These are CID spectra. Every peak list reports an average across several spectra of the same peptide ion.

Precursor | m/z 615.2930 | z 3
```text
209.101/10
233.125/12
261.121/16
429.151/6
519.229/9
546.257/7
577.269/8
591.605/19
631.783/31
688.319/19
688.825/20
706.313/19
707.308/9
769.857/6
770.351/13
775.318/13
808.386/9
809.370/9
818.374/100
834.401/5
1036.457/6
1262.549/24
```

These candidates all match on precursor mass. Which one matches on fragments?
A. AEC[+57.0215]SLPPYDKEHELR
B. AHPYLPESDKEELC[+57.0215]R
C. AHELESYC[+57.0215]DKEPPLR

B
Count the b and y ions that match: 0 for A, 11 for B and 2 for C.

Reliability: 99%
Assignments:
577.269	y4
706.313	y5 +E
834.401	y6 +K
1036.457	y8 +SD
1262.549	y10 +PE
631.783	y10^2
688.319	y11^2 +L
769.857	y12^2 +Y
818.374	y13^2 +P
591.605	y14^3 +H
209.101	b2 +AH
808.386	b7
809.370	y13-H2O^2
233.125	internal PY-CO
261.121	internal PY
429.151	internal PESD
688.825	y11^2 isotope
707.308	y5 isotope